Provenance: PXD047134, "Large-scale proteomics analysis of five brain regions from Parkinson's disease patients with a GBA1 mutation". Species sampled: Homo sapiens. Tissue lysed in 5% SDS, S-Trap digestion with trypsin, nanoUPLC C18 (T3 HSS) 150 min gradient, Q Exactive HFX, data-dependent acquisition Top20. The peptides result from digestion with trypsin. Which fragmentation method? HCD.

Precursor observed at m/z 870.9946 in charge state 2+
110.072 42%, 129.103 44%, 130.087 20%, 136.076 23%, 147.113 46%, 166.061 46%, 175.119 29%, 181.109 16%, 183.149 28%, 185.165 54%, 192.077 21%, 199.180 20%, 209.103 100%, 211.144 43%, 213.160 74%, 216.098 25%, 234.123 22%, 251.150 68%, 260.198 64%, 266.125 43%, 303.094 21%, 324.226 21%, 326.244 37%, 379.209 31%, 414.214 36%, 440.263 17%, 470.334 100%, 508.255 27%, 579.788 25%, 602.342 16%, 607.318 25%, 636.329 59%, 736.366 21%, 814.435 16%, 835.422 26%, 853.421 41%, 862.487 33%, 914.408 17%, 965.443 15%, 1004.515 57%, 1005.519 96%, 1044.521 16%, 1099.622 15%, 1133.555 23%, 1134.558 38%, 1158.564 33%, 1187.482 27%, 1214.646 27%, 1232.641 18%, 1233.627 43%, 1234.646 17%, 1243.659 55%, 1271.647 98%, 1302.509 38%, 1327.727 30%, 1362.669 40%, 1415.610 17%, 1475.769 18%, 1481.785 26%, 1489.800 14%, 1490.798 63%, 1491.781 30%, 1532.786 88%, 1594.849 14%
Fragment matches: {"147.11": "y1", "260.20": "y2", "470.33": "y4", "602.34": "b5", "1044.52": "b9", "1158.56": "b10", "579.79": "b10²⁺", "1271.65": "b11", "636.33": "b11²⁺", "1481.79": "b13", "129.10": "y1-H2O", "130.09": "y1-NH3", "1243.66": "a11", "862.49": "parent-NH3²⁺", "324.23": "int. LPI"}
Best match: RAVFQANQENLPILK
Chance of being right: 90%
Mods: none
Backbone bonds with an ion: 6 of 14
Observed mass: 1739.975 Da
Cleavage: one end was not made by the enzyme
Order not shown by the fragments: R1-Q5, A6-E9, P12-I13